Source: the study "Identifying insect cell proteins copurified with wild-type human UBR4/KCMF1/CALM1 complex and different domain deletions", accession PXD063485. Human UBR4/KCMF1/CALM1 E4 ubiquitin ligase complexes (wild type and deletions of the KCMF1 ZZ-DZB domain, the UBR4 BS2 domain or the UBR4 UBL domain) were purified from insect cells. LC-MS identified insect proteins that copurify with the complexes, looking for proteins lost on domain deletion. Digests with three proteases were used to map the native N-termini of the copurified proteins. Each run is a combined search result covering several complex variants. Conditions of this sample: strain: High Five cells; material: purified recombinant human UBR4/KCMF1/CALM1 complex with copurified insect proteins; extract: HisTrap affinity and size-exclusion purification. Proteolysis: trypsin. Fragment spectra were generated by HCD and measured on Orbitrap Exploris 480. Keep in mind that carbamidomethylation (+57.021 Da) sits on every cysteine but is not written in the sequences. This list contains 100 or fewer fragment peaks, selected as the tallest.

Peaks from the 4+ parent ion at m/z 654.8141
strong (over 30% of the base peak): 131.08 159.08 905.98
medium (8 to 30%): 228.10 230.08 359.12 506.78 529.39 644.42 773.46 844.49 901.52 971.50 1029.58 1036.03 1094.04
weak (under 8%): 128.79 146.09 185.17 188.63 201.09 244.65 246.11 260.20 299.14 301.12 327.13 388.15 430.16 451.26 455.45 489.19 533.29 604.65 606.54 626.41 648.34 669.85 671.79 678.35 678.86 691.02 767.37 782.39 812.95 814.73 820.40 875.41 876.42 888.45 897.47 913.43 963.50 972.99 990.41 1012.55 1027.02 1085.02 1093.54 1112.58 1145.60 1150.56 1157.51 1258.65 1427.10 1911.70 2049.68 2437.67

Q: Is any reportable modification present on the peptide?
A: None to report.

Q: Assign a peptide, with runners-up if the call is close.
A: SASANDEMGERLPNDQGAEDLRIK
Posterior probability: 99%

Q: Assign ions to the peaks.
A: y2 = 260.20, y4 = 529.39, y5 = 644.42, y6 = 773.46, y7 = 844.49, y8 = 901.52, y8(2+) = 451.26, y9 = 1029.58, y11 = 1258.65, y12(2+) = 678.35, y14(2+) = 812.95, y16(2+) = 905.98, y17(2+) = 971.50, y18(2+) = 1036.03, y18(3+) = 691.02, y19(2+) = 1093.54, y20(2+) = 1150.56, y20(3+) = 767.37, b2 = 159.08, b3 = 246.11, y5-H2O = 626.41, y9-NH3 = 1012.55, y9-NH3(2+) = 506.78, y12-NH3(2+) = 669.85, y16-NH3(2+) = 897.47, y18-H2O(2+) = 1027.02, y19-NH3(2+) = 1085.02, b3-H2O = 228.10, b4-H2O = 299.14, a2 = 131.08, internal-AE = 201.09, internal-ND = 230.08, internal-AND = 301.12, internal-PND = 327.13, internal-NDE = 359.12, internal-SAND = 388.15, internal-ANDE = 430.16, y12(2+) iso1 = 678.86, y19(2+) iso1 = 1094.04

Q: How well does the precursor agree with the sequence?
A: The m/z calculates to 654.8134, so the error is +1.0 ppm.

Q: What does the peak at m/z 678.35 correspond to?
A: What appears at m/z 678.35 is y12(2+), namely the last 12 residues (PNDQGAEDLRIK), charge 2+.